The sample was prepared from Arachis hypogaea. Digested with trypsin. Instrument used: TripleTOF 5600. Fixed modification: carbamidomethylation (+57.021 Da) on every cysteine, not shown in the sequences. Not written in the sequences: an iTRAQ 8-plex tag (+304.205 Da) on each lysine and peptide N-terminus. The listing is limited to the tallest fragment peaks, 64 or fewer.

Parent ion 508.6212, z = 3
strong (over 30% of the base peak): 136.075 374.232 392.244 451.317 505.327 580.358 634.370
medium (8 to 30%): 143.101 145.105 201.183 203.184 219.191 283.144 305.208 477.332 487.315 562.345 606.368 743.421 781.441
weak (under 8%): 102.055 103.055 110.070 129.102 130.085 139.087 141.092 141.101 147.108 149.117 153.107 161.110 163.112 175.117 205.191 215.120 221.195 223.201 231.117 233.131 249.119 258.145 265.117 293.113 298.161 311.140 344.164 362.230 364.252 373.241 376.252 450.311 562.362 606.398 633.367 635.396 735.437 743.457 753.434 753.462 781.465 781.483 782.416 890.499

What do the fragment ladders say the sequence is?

The precursor has m/z 508.6212 and charge 3+, which gives a neutral mass of 1522.842 Da.

The y-ion series, read from the C-terminus, with a start of 19.018 (water plus a proton):
y1 451.317: +432.299 = K(+304.21)
y2 580.358: +129.041 = E
y3 743.421: +163.063 = Y
y4 890.499: +147.078 = F
Mass difference, last y ion to MH+: 633.35 = an open gap

b series (read from the N-terminus; start 1.007, a proton):
b1 392.244: +391.237 = S with the terminal +304.21
b2 505.327: +113.083 = L/I
b3 634.370: +129.043 = E
b4 781.441: +147.071 = F
Spacing between the final b ion and MH+ minus water: 724.40 = an open gap

The peptide assignment is SIEFYEK, for which the calculated mass is 1522.849 Da. Caveat: nothing in these steps tells L from I.

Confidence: confident, 99%
Matched peaks: 102.055 imm. E, 136.075 imm. Y, 265.117 int. YE-CO, 283.144 int. FY-CO, 293.113 int. YE, 311.140 int. FY, 364.252 a1, 392.244 b1, 451.317 y1, 477.332 a2, 487.315 b2-H2O, 505.327 b2, 562.345 y2-H2O, 580.358 y2, 634.370 b3, 743.421 y3, 781.441 b4, 890.499 y4